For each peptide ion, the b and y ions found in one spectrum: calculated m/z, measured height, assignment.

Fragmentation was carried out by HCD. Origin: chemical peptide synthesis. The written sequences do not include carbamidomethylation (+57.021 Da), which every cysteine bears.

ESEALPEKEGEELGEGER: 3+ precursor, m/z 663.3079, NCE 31
{"mz": 175.1190, "int": 6} = y1
{"mz": 217.0819, "int": 7} = b2
{"mz": 346.1245, "int": 7} = b3
{"mz": 361.1830, "int": 12} = y3
{"mz": 417.1616, "int": 7} = b4
{"mz": 490.2256, "int": 5} = y4
{"mz": 530.2457, "int": 4} = b5
{"mz": 547.2471, "int": 35} = y5
{"mz": 616.7913, "int": 23} = y11^2
{"mz": 660.3311, "int": 15} = y6
{"mz": 681.3126, "int": 6} = y12^2
{"mz": 721.3383, "int": 9} = b13^2
{"mz": 729.8390, "int": 100} = y13^2
{"mz": 786.3810, "int": 17} = y14^2
{"mz": 789.3737, "int": 11} = y7
{"mz": 821.8996, "int": 5} = y15^2
{"mz": 886.4209, "int": 4} = y16^2
{"mz": 918.4163, "int": 3} = y8
{"mz": 929.9369, "int": 2} = y17^2
{"mz": 975.4378, "int": 20} = y9
{"mz": 1104.4803, "int": 17} = y10
{"mz": 1232.5753, "int": 6} = y11
{"mz": 1361.6179, "int": 2} = y12
{"mz": 1458.6707, "int": 2} = y13

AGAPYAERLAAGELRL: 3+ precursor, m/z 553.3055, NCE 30
{"mz": 129.0659, "int": 18} = b2
{"mz": 200.1030, "int": 10} = b3
{"mz": 401.2871, "int": 11} = y3
{"mz": 499.8089, "int": 4} = y9^2
{"mz": 564.3302, "int": 8} = y10^2
{"mz": 587.3511, "int": 6} = y5
{"mz": 599.8488, "int": 54} = y11^2
{"mz": 658.3882, "int": 8} = y6
{"mz": 681.3804, "int": 65} = y12^2
{"mz": 729.4254, "int": 3} = y7
{"mz": 729.9068, "int": 100} = y13^2
{"mz": 765.4254, "int": 6} = y14^2
{"mz": 793.9361, "int": 15} = y15^2
{"mz": 842.5094, "int": 1} = y8

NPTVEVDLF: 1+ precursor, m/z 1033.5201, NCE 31
{"mz": 166.0863, "int": 3} = y1
{"mz": 212.1030, "int": 62} = b2
{"mz": 279.1703, "int": 5} = y2
{"mz": 313.1506, "int": 42} = b3
{"mz": 412.2191, "int": 30} = b4
{"mz": 541.2617, "int": 100} = b5
{"mz": 622.3083, "int": 11} = y5
{"mz": 640.3301, "int": 29} = b6
{"mz": 755.3570, "int": 43} = b7
{"mz": 868.4411, "int": 5} = b8
{"mz": 919.4771, "int": 8} = y8

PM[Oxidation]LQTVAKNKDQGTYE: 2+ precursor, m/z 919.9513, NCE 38
{"mz": 148.0604, "int": 3} = y1
{"mz": 245.0954, "int": 100} = b2
{"mz": 311.1237, "int": 18} = y2
{"mz": 358.1795, "int": 33} = b3
{"mz": 412.1714, "int": 2} = y3
{"mz": 469.1929, "int": 2} = y4
{"mz": 486.2381, "int": 15} = b4
{"mz": 587.2858, "int": 4} = b5
{"mz": 597.2515, "int": 2} = y5
{"mz": 677.3359, "int": 2} = y12^2
{"mz": 686.3542, "int": 3} = b6
{"mz": 840.3734, "int": 9} = y7
{"mz": 885.4863, "int": 4} = b8
{"mz": 954.4163, "int": 8} = y8
{"mz": 1082.5112, "int": 9} = y9
{"mz": 1153.5483, "int": 11} = y10
{"mz": 1252.6168, "int": 4} = y11
{"mz": 1353.6644, "int": 6} = y12
{"mz": 1594.8071, "int": 2} = y14

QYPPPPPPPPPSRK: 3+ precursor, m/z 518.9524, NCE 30
{"mz": 147.1128, "int": 12} = y1
{"mz": 292.1292, "int": 52} = b2
{"mz": 292.6794, "int": 7} = y5^2
{"mz": 389.7321, "int": 19} = y7^2
{"mz": 438.2585, "int": 42} = y8^2
{"mz": 486.2347, "int": 18} = b4
{"mz": 486.7849, "int": 48} = y9^2
{"mz": 487.2987, "int": 32} = y4
{"mz": 535.3113, "int": 100} = y10^2
{"mz": 583.2875, "int": 41} = b5
{"mz": 583.8376, "int": 51} = y11^2
{"mz": 584.3515, "int": 68} = y5
{"mz": 632.3641, "int": 92} = y12^2
{"mz": 680.3402, "int": 15} = b6
{"mz": 681.4042, "int": 61} = y6
{"mz": 704.8723, "int": 2} = b13^2
{"mz": 778.4570, "int": 49} = y7
{"mz": 875.5098, "int": 22} = y8
{"mz": 972.5625, "int": 9} = y9
{"mz": 1069.6152, "int": 13} = y10

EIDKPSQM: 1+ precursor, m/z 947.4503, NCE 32
{"mz": 243.1339, "int": 7} = b2
{"mz": 278.1169, "int": 24} = y2
{"mz": 358.1609, "int": 9} = b3
{"mz": 365.1489, "int": 11} = y3
{"mz": 462.2017, "int": 100} = y4
{"mz": 486.2558, "int": 9} = b4
{"mz": 583.3086, "int": 10} = b5
{"mz": 590.2966, "int": 28} = y5
{"mz": 705.3236, "int": 17} = y6
{"mz": 798.3992, "int": 6} = b7
{"mz": 818.4077, "int": 6} = y7

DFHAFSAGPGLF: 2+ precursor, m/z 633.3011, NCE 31
{"mz": 166.0863, "int": 43} = y1
{"mz": 263.1026, "int": 7} = b2
{"mz": 279.1703, "int": 19} = y2
{"mz": 400.1616, "int": 26} = b3
{"mz": 417.1825, "int": 5} = b8^2
{"mz": 433.2445, "int": 24} = y4
{"mz": 465.7089, "int": 7} = b9^2
{"mz": 471.1987, "int": 35} = b4
{"mz": 490.2660, "int": 10} = y5
{"mz": 494.2196, "int": 41} = b10^2
{"mz": 550.7616, "int": 3} = b11^2
{"mz": 561.3031, "int": 3} = y6
{"mz": 618.2671, "int": 34} = b5
{"mz": 648.3351, "int": 3} = y7
{"mz": 705.2991, "int": 14} = b6
{"mz": 776.3362, "int": 17} = b7
{"mz": 833.3577, "int": 64} = b8
{"mz": 987.4319, "int": 100} = b10
{"mz": 1100.5160, "int": 10} = b11